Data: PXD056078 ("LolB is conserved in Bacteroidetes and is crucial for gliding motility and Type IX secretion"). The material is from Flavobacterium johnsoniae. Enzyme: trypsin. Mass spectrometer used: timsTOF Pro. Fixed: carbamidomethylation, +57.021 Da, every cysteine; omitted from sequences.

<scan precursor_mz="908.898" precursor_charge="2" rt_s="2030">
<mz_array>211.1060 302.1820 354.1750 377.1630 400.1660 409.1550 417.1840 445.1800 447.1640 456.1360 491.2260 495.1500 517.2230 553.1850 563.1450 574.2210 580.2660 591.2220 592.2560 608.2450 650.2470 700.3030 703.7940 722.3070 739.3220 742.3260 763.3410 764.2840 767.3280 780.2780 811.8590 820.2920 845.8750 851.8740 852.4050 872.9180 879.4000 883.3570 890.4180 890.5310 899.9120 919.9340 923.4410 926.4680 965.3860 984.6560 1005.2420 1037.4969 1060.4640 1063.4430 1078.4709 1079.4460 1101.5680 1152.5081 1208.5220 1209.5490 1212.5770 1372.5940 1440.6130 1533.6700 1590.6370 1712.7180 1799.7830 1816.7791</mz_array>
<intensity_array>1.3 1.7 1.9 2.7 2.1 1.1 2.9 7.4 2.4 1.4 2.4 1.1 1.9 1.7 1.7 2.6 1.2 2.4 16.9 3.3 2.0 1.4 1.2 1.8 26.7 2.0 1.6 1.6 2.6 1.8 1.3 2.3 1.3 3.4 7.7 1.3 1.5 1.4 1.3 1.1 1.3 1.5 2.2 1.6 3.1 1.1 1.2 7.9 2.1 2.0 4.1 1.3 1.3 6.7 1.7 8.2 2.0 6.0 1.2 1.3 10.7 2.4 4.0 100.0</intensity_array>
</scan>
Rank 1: NLGCYGDGGAIFTNDDK 0.99
Theoretical neutral mass: 1815.7734 Da; Measured neutral mass: 1815.781 Da
Ion assignments: 377.16 y3; 592.26 y5; 739.32 y6; 852.41 y7; 923.44 y8; 1037.50 y10; 1152.51 y11; 1209.55 y12; 1372.59 y13; 851.87 y16 2+; 445.18 b4; 608.25 b5; 965.39 b10; 1078.47 b11; 1440.61 b14; 722.31 y6-NH3; 211.11 b2-NH3; 591.22 b5-NH3; 820.29 b8-NH3; 1060.46 b11-H2O; 1208.52 b12-NH3; 1816.78 parent